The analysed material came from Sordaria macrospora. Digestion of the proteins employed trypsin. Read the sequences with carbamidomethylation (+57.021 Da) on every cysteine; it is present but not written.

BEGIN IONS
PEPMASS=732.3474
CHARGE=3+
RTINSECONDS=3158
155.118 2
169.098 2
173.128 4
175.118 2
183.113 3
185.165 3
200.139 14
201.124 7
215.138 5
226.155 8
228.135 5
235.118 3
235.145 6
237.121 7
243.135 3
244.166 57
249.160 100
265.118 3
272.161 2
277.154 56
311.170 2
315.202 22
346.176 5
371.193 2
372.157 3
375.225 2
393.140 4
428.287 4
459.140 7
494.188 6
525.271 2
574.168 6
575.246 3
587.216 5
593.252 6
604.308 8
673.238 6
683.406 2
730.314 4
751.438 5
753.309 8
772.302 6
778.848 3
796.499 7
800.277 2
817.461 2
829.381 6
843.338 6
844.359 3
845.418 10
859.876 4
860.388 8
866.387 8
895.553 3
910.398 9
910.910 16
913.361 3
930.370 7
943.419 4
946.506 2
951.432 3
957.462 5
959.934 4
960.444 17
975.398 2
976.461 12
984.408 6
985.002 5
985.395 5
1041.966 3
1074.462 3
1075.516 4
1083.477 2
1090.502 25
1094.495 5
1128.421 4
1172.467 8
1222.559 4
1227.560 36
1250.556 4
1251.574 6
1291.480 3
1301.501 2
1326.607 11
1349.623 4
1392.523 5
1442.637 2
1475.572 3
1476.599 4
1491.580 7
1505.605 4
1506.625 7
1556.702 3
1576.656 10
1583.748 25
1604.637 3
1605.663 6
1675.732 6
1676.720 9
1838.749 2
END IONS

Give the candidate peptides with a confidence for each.
- LYVTYNDVHNMCQEIAPK (0.99)

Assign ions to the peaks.
169.098  int AP
173.128  int VT-CO
183.113  int VT-H2O
201.124  int VT
226.155  y(2)-H2O
237.121  int TY-CO
244.166  y(2)
249.160  a(2)
265.118  int TY
277.154  b(2)
315.202  y(3)
393.140  int YND
428.287  y(4)
494.188  int TYND
845.418  y(7)
859.876  y(14)++
959.934  y(16)++
976.461  y(8)
1090.502  y(9)
1227.560  y(10)
Likely also present: LEQDILSDMADSK, charge 2, m/z 732.85; its peaks: b(2) 243.135, b(3) 371.193, y(7) 753.309, y(8) 866.387, y(10) 1094.495, y(11) 1222.559